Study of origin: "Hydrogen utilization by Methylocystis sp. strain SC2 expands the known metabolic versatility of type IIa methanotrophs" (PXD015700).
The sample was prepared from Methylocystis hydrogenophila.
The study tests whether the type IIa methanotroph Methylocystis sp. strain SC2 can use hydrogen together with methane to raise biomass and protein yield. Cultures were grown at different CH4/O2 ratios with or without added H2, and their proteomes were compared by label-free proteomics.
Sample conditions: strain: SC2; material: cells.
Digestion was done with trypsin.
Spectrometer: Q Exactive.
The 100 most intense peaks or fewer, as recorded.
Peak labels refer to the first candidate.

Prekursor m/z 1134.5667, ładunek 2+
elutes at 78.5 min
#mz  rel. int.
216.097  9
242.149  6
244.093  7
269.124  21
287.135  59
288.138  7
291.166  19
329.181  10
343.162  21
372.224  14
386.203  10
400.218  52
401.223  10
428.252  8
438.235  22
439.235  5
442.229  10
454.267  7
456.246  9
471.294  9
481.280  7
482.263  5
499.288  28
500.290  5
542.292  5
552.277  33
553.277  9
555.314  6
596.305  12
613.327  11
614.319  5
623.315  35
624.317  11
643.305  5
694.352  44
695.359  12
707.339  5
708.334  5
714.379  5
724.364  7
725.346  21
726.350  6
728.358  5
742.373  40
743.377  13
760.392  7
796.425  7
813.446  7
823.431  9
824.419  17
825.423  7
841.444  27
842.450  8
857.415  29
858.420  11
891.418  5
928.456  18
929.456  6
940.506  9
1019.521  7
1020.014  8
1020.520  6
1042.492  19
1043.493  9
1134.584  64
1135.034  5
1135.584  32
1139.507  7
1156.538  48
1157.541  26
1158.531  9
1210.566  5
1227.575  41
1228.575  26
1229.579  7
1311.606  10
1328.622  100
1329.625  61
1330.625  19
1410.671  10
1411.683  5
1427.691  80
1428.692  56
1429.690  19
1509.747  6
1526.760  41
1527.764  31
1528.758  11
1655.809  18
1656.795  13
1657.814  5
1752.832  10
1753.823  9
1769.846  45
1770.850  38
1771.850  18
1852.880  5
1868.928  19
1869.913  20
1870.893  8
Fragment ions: y3+ +GSK at 291.17; y4+ +F at 438.24; y5+ +N at 552.28; y6+ +A at 623.32; y7+ +A at 694.35; y8+ +Y at 857.42; y9+ +A at 928.46; y10+ +N at 1042.49; y11+ +N at 1156.54; y12+ +A at 1227.58; y13+ +T at 1328.62; y14+ +V at 1427.69; y15+ +V at 1526.76; y16+ +E at 1655.81; y17+ +N at 1769.85; y18+ +V at 1868.93; b3+ +ASQ at 287.14; b4+ +I at 400.22; b5+ +V at 499.29; b6+ +N at 613.33; b7+ +E at 742.37; b8+ +V at 841.44; b9+ +V at 940.51; y11-NH3+ at 1139.51; y13-NH3+ at 1311.61; y14-NH3+ at 1410.67; y15-NH3+ at 1509.75; y17-NH3+ at 1752.83; b3-H2O+ at 269.12; b5-H2O+ at 481.28; b5-NH3+ at 482.26; b6-NH3+ at 596.31; b7-H2O+ at 724.36; b7-NH3+ at 725.35; b8-H2O+ at 823.43; b8-NH3+ at 824.42; a4+ at 372.22; a5+ at 471.29; a7+ at 714.38; a8+ at 813.45; internal SQ at 216.10; internal QI at 242.15; internal NE at 244.09; internal SQI at 329.18; internal VNE at 343.16; internal VTAN at 386.20; internal SQIV at 428.25; internal VNEV at 442.23; internal IVNE at 456.25; b3+ M+1 at 288.14; b4+ M+1 at 401.22; y4+ M+1 at 439.24; b5+ M+1 at 500.29; y5+ M+1 at 553.28; y6+ M+1 at 624.32; y7+ M+1 at 695.36; b7-NH3+ M+1 at 726.35; b7+ M+1 at 743.38; b8-NH3+ M+1 at 825.42; b8+ M+1 at 842.45; y8+ M+1 at 858.42; y9+ M+1 at 929.46; y10+ M+1 at 1043.49; y11+ M+1 at 1157.54; y12+ M+1 at 1228.58; y12+ M+2 at 1229.58; y13+ M+1 at 1329.63; y13+ M+2 at 1330.63; y14-NH3+ M+1 at 1411.68; y14+ M+1 at 1428.69; y14+ M+2 at 1429.69; y15+ M+1 at 1527.76; y15+ M+2 at 1528.76; y17-NH3+ M+1 at 1753.82; y17+ M+1 at 1770.85; y17+ M+2 at 1771.85
Proposed peptides:
1) ASQIVNEVVTANNAYAANFGSK - very high, 99%
Modifications: none | Theoretical neutral mass: 2267.1182 Da | Precursor mass error: +0.3 ppm | Matched intensity: 86% | Cleavages seen: 17 of 21 | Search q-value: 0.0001 | Observed mass: 2267.119 Da | Residues whose order the peaks leave open: A1-Q3, G20-K22